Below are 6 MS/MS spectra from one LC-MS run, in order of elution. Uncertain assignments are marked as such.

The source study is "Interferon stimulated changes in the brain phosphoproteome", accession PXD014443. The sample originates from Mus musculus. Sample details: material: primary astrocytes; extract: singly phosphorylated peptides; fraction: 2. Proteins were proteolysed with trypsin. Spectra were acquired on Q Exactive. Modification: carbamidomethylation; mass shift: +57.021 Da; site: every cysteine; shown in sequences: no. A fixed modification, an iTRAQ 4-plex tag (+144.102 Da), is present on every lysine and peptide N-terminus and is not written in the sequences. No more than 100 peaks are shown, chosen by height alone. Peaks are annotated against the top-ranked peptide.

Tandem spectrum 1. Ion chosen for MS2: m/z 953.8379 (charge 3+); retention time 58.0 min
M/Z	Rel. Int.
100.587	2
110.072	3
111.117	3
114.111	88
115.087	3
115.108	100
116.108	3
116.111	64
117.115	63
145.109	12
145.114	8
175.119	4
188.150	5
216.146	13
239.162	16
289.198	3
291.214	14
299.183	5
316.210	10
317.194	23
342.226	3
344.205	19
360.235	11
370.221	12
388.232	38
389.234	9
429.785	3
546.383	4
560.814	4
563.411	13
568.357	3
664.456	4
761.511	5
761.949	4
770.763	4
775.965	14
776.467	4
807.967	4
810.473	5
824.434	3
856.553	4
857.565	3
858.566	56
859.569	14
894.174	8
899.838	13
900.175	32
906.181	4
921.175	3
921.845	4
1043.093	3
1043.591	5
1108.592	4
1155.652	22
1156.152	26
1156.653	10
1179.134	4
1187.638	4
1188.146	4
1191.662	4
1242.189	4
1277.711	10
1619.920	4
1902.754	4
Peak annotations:
reporter: 115.11
reporter: 114.11
reporter: 116.11
reporter: 117.12
y5: 858.57
b3: 388.23
b2: 317.19
y11-CH4SO(2+): 775.97
y1: 291.21
y5+i: 859.57
y2: 563.41
b1: 216.15
cleaved tag: 145.11
b3-H2O: 370.22
a3: 360.24
b3+i: 389.23
b2-H2O: 299.18
a1: 188.15
y4: 761.51
y11-CH4SO(2+)+i: 776.47
y3: 664.46
y18-H3PO4(2+): 1187.64
y18-H3PO4(2+)+i: 1188.15
y2-NH3: 546.38
y11(2+): 807.97
reporter: 116.11
p-H3PO4(3+): 921.18
b7-H3PO4: 824.43
y5(2+): 429.79
imm H: 110.07
a2: 289.20
internal PPTK: 568.36
Best candidate: ATAPQT(ph)QHVSPM(ox)RQVEPPTKK, 70% or ATAPQTQHVS(ph)PM(ox)RQVEPPTKK, 30%
These differ only in where the modification sits.

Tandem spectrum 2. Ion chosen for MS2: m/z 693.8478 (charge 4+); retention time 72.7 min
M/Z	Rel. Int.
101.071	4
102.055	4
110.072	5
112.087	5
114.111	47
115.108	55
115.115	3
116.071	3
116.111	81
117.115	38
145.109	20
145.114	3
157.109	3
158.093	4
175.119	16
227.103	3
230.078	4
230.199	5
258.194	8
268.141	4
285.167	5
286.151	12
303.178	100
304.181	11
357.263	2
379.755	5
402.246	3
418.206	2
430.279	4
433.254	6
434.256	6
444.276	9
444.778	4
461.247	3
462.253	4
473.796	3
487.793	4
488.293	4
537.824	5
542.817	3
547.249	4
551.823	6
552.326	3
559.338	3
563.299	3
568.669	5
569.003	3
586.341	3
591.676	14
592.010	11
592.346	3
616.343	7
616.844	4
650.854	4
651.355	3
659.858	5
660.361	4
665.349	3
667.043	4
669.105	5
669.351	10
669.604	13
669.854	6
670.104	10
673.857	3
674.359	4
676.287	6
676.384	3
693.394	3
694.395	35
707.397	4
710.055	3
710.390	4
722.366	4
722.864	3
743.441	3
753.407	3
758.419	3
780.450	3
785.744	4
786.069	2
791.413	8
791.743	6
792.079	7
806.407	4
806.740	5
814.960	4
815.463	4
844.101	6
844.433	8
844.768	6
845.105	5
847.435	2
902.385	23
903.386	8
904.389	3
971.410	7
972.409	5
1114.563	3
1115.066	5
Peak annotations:
y2: 303.18
reporter: 116.11
reporter: 115.11
reporter: 114.11
reporter: 117.12
y7: 902.39
cleaved tag: 145.11
y1: 175.12
p-H3PO4(4+)+i: 669.60
y2-NH3: 286.15
y2+i: 304.18
p-H3PO4(4+): 669.35
p-H3PO4(4+)+3i: 670.10
b5(2+): 444.28
y7+i: 903.39
b1: 258.19
b8(2+): 616.34
y8-H3PO4: 971.41
b7(2+): 551.82
p-H3PO4(4+)+2i: 669.85
y5: 676.29
y2-H2O: 285.17
b9(2+): 659.86
imm R-NH3: 112.09
a1: 230.20
y8-H3PO4+i: 972.41
b4(2+): 379.76
b11(3+): 568.67
y11-H3PO4(2+): 722.37
y1-NH3: 158.09
b9(2+)+i: 660.36
imm E: 102.06
b8(2+)+i: 616.84
b6(2+): 487.79
b9-H2O(2+): 650.85
y4: 547.25
b6(2+)+i: 488.29
imm Q: 101.07
b10-H2O(2+): 707.40
b5(2+)+i: 444.78
b7(2+)+i: 552.33
y7+2i: 904.39
y1-H2O: 157.11
internal PE: 227.10
b7-H2O(2+): 542.82
reporter: 115.12
b11(3+)+i: 569.00
b9-H2O(2+)+i: 651.36
internal EK: 402.25
y11-H3PO4(2+)+i: 722.86
y3: 418.21
b2: 357.26
Best candidate: LVEKESQESLKS(ph)PEEEDQR, 98%
PTMs: phosphorylation on S12
Calculated mass: 2771.3592 Da
Mass error: +1.1 ppm
Share of listed intensity explained: 71%
Order taken from the database: E3-K4, L10-K11, P13-E14

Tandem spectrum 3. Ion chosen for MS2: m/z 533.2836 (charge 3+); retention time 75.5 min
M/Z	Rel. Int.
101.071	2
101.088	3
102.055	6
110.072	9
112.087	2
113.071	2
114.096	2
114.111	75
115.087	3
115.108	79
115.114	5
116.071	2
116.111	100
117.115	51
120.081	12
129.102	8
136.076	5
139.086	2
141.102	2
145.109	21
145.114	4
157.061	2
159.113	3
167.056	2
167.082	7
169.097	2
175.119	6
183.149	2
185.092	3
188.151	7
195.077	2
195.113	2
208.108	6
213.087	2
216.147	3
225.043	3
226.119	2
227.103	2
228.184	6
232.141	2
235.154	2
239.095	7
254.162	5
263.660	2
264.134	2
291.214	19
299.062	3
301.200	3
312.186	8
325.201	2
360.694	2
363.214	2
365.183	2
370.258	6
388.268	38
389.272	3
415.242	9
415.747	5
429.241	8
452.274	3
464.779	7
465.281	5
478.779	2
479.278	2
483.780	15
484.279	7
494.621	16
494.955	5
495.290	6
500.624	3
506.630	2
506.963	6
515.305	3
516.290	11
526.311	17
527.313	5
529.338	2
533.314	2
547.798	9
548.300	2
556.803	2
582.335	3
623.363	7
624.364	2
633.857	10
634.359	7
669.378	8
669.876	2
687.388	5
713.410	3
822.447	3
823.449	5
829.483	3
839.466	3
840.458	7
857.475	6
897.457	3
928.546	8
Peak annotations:
reporter: 116.11
reporter: 115.11
reporter: 114.11
reporter: 117.12
y2: 388.27
cleaved tag: 145.11
y1: 291.21
imm F: 120.08
y9-H3PO4(2+): 516.29
b7(2+): 429.24
a1: 188.15
y2-H2O: 370.26
b7: 857.48
reporter: 115.11
p-H3PO4(3+): 500.62
y2+i: 389.27
b3-NH3: 452.27
b7-H2O: 839.47
b1: 216.15
a7: 829.48
b8(2+): 478.78
imm R-NH3: 112.09
b10-H3PO4(2+): 556.80
b8(2+)+i: 479.28
b3(2+): 235.15
Best candidate: APRPFGSVSS(ph)PK, 90% or APRPFGSVS(ph)SPK, 10%
These differ only in where the modification sits.
PTMs: phosphorylation on S10
Calculated mass: 1596.8269 Da
Mass error: +1.3 ppm
Share of listed intensity explained: 58%
Order taken from the database: P2-R3, P4-S7, S9-S10

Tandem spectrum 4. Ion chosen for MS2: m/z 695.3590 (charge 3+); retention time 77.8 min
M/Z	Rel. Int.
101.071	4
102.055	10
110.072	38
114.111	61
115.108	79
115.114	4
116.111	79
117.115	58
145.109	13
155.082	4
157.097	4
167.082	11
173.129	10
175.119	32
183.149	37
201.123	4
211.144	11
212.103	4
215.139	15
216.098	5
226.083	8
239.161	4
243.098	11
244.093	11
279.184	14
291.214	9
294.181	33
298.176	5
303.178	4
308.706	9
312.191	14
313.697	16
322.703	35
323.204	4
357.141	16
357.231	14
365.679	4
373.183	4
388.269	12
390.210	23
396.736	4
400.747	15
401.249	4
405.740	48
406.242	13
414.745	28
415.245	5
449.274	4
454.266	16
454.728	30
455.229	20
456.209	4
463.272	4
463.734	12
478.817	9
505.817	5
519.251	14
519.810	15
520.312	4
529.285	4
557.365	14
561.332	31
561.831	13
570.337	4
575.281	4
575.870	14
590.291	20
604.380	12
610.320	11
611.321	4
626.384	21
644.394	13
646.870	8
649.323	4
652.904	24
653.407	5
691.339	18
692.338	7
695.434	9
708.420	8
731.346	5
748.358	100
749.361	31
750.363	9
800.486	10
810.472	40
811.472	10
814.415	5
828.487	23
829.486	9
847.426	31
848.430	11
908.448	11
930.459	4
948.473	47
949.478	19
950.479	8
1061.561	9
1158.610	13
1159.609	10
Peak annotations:
y7: 748.36
reporter: 116.11
reporter: 115.11
reporter: 114.11
reporter: 117.12
y9: 948.47
internal PL-CO: 183.15
b4-H3PO4(2+): 322.70
internal PLT-H2O: 294.18
y1: 175.12
y7+i: 749.36
y8: 847.43
b6-H2O(2+): 454.73
b6-H3PO4(2+): 414.75
b6-H3PO4: 828.49
y3: 390.21
y5: 590.29
b6-H2O(2+)+i: 455.23
y9+i: 949.48
y6: 691.34
internal LT: 215.14
b8-H3PO4(2+): 519.81
y4: 519.25
b3-H3PO4(2+): 279.18
b3-H3PO4: 557.37
internal PLT: 312.19
b4-H3PO4: 644.39
cleaved tag: 145.11
y11: 1158.61
b6(2+): 463.73
b6-H2O: 908.45
b9-H2O(2+): 610.32
internal PL: 211.14
y8+i: 848.43
y11+i: 1159.61
imm E: 102.06
internal TV-CO: 173.13
y10: 1061.56
y7+2i: 750.36
b6-H3PO4+i: 829.49
y9+2i: 950.48
y6+i: 692.34
internal SQ: 216.10
b6-H3PO4(2+)+i: 415.25
internal SPL: 298.18
y3-NH3: 373.18
internal TV: 201.12
b8-H3PO4(2+)+i: 520.31
y7-H2O(2+): 365.68
reporter: 115.11
internal VG: 157.10
y2: 303.18
b4-H3PO4(2+)+i: 323.20
b9-H3PO4(2+): 570.34
y9-H2O: 930.46
imm Q: 101.07
b7-H3PO4(2+): 463.27
Best candidate: KAS(ph)SPSPLTVGTAESQR, 85% or KASS(ph)PSPLTVGTAESQR, 15%
These differ only in where the modification sits.
PTMs: phosphorylation on S3
Calculated mass: 2083.0554 Da
Mass error: -0.1 ppm
Share of listed intensity explained: 68%
Order taken from the database: K1-S6

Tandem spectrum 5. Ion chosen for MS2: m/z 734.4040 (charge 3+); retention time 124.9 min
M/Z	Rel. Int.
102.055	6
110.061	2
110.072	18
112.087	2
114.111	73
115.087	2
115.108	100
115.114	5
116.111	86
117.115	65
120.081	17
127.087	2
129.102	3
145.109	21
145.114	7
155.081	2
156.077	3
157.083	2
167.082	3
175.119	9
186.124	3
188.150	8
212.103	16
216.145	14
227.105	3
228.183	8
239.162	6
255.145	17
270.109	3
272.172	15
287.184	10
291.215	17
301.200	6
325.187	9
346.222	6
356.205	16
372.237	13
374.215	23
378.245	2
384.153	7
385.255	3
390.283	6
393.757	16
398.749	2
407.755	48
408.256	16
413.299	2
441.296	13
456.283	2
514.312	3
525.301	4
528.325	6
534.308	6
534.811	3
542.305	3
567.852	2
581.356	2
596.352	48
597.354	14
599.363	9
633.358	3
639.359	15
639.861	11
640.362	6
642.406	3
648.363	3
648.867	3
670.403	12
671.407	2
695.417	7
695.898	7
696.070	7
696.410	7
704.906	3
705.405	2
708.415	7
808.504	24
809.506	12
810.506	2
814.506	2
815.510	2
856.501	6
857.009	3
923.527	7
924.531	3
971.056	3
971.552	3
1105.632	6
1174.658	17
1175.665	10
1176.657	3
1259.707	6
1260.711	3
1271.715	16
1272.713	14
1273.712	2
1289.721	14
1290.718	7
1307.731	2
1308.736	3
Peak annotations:
reporter: 115.11
reporter: 116.11
reporter: 114.11
reporter: 117.12
y5: 596.35
b6(2+): 407.76
y7: 808.50
b3: 374.22
cleaved tag: 145.11
y2-NH3: 255.15
b6(2+)+i: 408.26
internal PN: 212.10
b3-H2O: 356.21
y2: 272.17
y12-H3PO4: 1289.72
y5+i: 597.35
b1: 216.15
internal PAK: 441.30
y7+i: 809.51
b2: 287.18
internal PNL: 325.19
y1: 175.12
a1: 188.15
y12-H3PO4+i: 1290.72
y6: 695.42
y8: 923.53
y10-H3PO4: 1105.63
b9-H3PO4(2+): 534.31
a3: 346.22
internal SPAK: 528.33
reporter: 115.11
b5: 542.31
b11-H3PO4(2+): 648.36
b11-H3PO4(2+)+i: 648.87
b9-H3PO4(2+)+i: 534.81
y3: 385.26
b12-H3PO4(2+): 704.91
y8+i: 924.53
a5: 514.31
imm R-NH3: 112.09
b7(2+): 456.28
b6: 814.51
b6-H2O(2+): 398.75
y7+2i: 810.51
b6+i: 815.51
b12-H3PO4(2+)+i: 705.41
Best candidate: AASPAKPSS(ph)LDLVPNLPR, 90% or AASPAKPS(ph)SLDLVPNLPR, 10%
These differ only in where the modification sits.
PTMs: phosphorylation on S9
Calculated mass: 2200.1861 Da
Mass error: +1.9 ppm
Share of listed intensity explained: 68%
Order taken from the database: P4-A5, S8-L10, P14-N15

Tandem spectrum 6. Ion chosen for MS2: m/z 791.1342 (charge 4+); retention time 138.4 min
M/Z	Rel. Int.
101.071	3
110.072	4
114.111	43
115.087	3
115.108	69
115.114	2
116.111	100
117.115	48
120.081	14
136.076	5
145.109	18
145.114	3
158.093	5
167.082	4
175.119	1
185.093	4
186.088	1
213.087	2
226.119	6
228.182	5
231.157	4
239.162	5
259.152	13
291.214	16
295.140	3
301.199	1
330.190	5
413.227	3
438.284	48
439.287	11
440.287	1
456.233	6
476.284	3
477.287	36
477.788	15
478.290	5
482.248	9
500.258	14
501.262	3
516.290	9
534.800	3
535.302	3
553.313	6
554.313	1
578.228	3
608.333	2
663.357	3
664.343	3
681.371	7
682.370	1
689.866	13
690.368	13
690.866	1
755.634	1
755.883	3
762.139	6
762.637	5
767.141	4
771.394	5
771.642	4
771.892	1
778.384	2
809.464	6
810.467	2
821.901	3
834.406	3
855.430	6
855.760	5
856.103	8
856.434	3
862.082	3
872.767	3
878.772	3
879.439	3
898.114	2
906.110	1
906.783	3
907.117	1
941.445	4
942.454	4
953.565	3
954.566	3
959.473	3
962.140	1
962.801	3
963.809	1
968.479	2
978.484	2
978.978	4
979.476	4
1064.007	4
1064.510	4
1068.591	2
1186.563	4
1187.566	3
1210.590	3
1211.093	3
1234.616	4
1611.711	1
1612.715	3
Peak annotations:
reporter: 116.11
reporter: 115.11
reporter: 117.12
y2: 438.28
reporter: 114.11
y5(2+): 477.29
cleaved tag: 145.11
y1: 291.21
y5(2+)+i: 477.79
imm F: 120.08
b4-H3PO4: 500.26
b1: 259.15
y8(2+): 689.87
y8(2+)+i: 690.37
y2+i: 439.29
internal DKQ: 516.29
y18(3+)+2i: 856.10
y4: 681.37
internal PQ: 226.12
y18(3+): 855.43
y3: 553.31
imm Y: 136.08
y18(3+)+i: 855.76
b2: 330.19
y5(2+)+2i: 478.29
y13(2+)+i: 978.98
a1: 231.16
internal PS-H2O: 167.08
internal PS: 185.09
y13(2+)+2i: 979.48
y4-NH3: 664.34
imm Q: 101.07
b4-H3PO4+i: 501.26
y3-H2O: 535.30
y18(3+)+3i: 856.43
b3-H2O: 413.23
y5+i: 954.57
y5: 953.57
internal PSFMD: 578.23
y4-H2O: 663.36
y6(2+): 534.80
y6: 1068.59
reporter: 115.11
y13(2+): 978.48
y7(2+): 608.33
y4+i: 682.37
y3+i: 554.31
y8(2+)+2i: 690.87
y2+2i: 440.29
Best candidate: NATS(ph)PQVQRPSFMDYFDKQDFK, 55% or NAT(ph)SPQVQRPSFMDYFDKQDFK, 40%
These differ only in where the modification sits.